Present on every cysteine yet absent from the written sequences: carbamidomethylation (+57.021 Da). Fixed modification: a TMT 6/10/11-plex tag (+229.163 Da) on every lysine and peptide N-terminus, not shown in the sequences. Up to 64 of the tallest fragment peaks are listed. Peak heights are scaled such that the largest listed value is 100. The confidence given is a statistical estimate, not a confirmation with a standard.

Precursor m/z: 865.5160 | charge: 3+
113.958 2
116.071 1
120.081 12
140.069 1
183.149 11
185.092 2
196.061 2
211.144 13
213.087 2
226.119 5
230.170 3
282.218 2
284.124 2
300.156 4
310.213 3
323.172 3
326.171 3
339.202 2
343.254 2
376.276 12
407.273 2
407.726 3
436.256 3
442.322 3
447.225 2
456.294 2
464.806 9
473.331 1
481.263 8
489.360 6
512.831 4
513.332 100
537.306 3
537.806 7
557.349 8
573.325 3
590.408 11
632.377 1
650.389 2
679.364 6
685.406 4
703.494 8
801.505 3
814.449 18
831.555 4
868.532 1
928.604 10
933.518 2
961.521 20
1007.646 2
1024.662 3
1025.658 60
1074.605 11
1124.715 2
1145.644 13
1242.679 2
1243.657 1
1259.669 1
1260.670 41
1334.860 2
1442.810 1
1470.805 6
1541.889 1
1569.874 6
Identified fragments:
| m/z | ion |
|---|---|
| 120.08 | Imm-F |
| 183.15 | internal PL-CO |
| 185.09 | internal DP-CO |
| 211.14 | internal PL |
| 213.09 | internal DP |
| 226.12 | internal PQ |
| 230.17 | tag ion |
| 284.12 | internal ADP |
| 300.16 | internal LAD |
| 310.21 | internal PLV |
| 323.17 | internal PPQ |
| 326.17 | internal DPL |
| 339.20 | internal PQL |
| 343.25 | b1 |
| 376.28 | y1 |
| 407.27 | y5-H2O++ |
| 436.26 | internal PPQL |
| 442.32 | b2 |
| 447.23 | internal FLAD |
| 456.29 | y6-NH3++ |
| 464.81 | y6++ |
| 489.36 | y2 |
| 513.33 | y7++ |
| 537.31 | internal PPQLT |
| 557.35 | b3 |
| 590.41 | y3 |
| 632.38 | internal PLVPPQ |
| 650.39 | internal PPQLTI |
| 685.41 | b4 |
| 703.49 | y4 |
| 814.45 | b5 |
| 831.56 | y5 |
| 928.60 | y6 |
| 961.52 | b6 |
| 1007.65 | y7-H2O |
| 1025.66 | y7 |
| 1074.61 | b7 |
| 1145.64 | b8 |
| 1260.67 | b9 |
| 1334.86 | y10 |
| 1442.81 | a11 |
| 1470.81 | b11 |
| 1541.89 | a12 |
| 1569.87 | b12 |
Putative peptide: LVDQEFLADPLVPPQLTIK
Estimated confidence: 0.99
Next best: nothing close
Molecular formula: C116[13C]8H202N24[15N]2O33; Monoisotopic mass: 2593.5137 Da; Precursor mass error: +4.8 ppm; Intensity explained: 89%; Cleavages seen: 17 of 18; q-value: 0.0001; Organism: Rattus norvegicus; Precursor neutral mass: 2593.526 Da

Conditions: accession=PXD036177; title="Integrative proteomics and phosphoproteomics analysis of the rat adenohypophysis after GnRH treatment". The sample originates from Rattus norvegicus. Recorded for this sample: material: adenohypophysis; multiplexed conditions: negative control and GnRH (gonadorelin) treated. Proteolysis: trypsin. Precursors were fragmented using HCD; instrument: Q Exactive HF.